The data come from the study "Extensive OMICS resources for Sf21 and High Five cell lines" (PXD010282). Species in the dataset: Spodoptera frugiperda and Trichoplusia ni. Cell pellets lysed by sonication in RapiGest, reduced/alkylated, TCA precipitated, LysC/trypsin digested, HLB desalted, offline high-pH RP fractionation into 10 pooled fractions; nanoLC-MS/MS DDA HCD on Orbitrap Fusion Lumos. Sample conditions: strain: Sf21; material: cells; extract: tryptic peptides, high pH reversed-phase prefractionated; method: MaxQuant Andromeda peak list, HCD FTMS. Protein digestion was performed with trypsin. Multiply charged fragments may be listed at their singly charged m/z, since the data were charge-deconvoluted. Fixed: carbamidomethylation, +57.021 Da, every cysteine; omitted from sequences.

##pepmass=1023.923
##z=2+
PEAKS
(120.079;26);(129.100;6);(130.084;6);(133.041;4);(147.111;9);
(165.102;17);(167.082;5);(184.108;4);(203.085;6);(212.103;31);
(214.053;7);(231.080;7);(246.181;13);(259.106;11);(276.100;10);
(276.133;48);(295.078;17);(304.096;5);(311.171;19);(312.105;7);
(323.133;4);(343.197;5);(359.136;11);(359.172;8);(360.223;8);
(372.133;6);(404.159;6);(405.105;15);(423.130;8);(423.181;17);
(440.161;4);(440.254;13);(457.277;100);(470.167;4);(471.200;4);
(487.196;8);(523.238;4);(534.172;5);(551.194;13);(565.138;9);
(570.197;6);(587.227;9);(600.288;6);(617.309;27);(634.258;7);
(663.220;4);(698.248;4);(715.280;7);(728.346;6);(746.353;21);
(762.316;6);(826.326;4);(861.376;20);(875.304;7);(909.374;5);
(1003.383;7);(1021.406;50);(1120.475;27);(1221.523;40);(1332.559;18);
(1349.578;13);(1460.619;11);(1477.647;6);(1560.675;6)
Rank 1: FQM[+15.9949]M[+15.9949]QQTVCDECPNVK
Match confidence: 0.99
Calculated monoisotopic mass: 2045.8315 Da
Explained intensity: 80%
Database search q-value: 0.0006
Observed mass: 2045.831 Da
Fragment assignments: 147.111 y1, 246.181 y2, 360.223 y3, 457.277 y4, 617.309 y5, 746.353 y6, 861.376 y7, 1021.406 y8, 1120.475 y9, 1221.523 y10, 1349.578 y11, 1477.647 y12, 276.133 b2, 570.197 b4, 826.326 b6, 129.100 y1-H2O, 130.084 y1-NH3, 343.197 y3-NH3, 440.254 y4-NH3, 600.288 y5-NH3, 728.346 y6-H2O, 1003.383 y8-H2O, 1332.559 y11-NH3, 1460.619 y12-NH3, 1560.675 y13-CH4SO, 259.106 b2-NH3, 359.172 b3-CH4SO, 909.374 b7-H2O, 184.108 internal PN-CO, 212.103 internal PN, 276.100 internal QM[+15.9949], 295.078 internal M[+15.9949]M[+15.9949], 311.171 internal PNV, 372.133 internal CPN, 404.159 internal M[+15.9949]QQ, 405.105 internal CDE, 471.200 internal CPNV, 551.194 internal QM[+15.9949]M[+15.9949]Q, 565.138 internal CDEC, 120.079 imm(F), 133.041 imm(C(cam))